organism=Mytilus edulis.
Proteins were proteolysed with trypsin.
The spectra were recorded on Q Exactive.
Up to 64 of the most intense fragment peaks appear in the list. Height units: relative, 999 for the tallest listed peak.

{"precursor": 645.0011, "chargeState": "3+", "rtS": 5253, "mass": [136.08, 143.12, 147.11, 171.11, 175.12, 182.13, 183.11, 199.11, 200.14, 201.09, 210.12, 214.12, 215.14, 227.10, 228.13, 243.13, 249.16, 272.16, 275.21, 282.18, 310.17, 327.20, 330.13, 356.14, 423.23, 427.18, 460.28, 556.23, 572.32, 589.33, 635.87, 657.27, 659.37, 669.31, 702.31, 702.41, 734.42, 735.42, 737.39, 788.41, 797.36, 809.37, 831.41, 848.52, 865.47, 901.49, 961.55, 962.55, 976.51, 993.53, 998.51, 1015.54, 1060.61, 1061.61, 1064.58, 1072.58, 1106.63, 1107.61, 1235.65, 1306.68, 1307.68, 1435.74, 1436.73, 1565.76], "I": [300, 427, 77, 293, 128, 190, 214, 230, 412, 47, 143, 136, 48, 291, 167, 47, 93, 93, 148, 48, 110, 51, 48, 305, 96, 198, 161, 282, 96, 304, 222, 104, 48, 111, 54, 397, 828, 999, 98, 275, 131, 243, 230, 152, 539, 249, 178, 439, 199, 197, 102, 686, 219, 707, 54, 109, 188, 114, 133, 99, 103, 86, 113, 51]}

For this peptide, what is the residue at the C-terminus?
The residue is lysine (K).

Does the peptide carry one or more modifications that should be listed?
No, there is none to report.

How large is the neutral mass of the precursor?
With 1.00728 as the proton mass, (m/z − 1.00728) × 3 = 1931.981 Da.

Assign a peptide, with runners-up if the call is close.
1. GLTPEEAELQYLENAKK	99%

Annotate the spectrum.
147.11 is y(1) +K | 275.21 is y(2) +K | 460.28 is y(4) +NA | 589.33 is y(5) +E | 702.41 is y(6) +L | 865.47 is y(7) +Y | 993.53 is y(8) +Q | 1106.63 is y(9) +L | 1235.65 is y(10) +E | 1306.68 is y(11) +A | 1435.74 is y(12) +E | 831.41 is y(14)^2+ +PE | 171.11 is b(2) +GL | 272.16 is b(3) +T | 976.51 is y(8)-NH3 | 809.37 is b(8)-H2O | 143.12 is a(2) | 330.13 is int(EEA) | 356.14 is int(PEE) | 427.18 is int(PEEA) | 556.23 is int(PEEAE) | 669.31 is int(PEEAEL) | 136.08 is imm Y | 1307.68 is y(11) isotope | 1436.73 is y(12) isotope